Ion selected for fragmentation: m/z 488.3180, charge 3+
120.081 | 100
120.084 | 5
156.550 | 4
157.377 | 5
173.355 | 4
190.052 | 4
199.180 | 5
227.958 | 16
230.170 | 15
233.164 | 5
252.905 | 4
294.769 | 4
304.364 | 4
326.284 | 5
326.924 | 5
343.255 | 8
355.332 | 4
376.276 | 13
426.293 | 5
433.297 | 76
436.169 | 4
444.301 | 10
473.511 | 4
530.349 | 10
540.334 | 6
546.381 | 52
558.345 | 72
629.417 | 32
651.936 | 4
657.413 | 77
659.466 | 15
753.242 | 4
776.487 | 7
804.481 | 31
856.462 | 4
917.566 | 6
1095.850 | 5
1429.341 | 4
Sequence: [+229.1629]-LTNVFIIGK[+229.1629] 0.99
Mass error: -0.2 ppm
Backbone bonds with an ion: 8 of 8
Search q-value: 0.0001
Protein match: Small ribosomal subunit protein eS4 (RpS4, P41042)
Stretches of unproven order: none
Annotation: 376.276 y1; 433.297 y2; 546.381 y3; 659.466 y4; 343.255 b1; 444.301 b2; 558.345 b3; 657.413 b4; 804.481 b5; 917.566 b6; 426.293 b2-18; 540.334 b3-18; 530.349 a3; 629.417 a4; 776.487 a5; 120.081 immonium F; 230.170 whole tag

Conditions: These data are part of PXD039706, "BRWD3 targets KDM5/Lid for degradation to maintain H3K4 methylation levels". Organism of origin: Drosophila melanogaster. Sample conditions: material: embryos; time: 18-24 h after egg laying; extract: anti-HA immunoprecipitation; mixed conditions: BRWD3-HA IP and Oregon-R control IP, 3 replicates each. The peptides result from digestion with trypsin. The mass spectrometer used was Orbitrap Fusion, with HCD as the fragmentation method.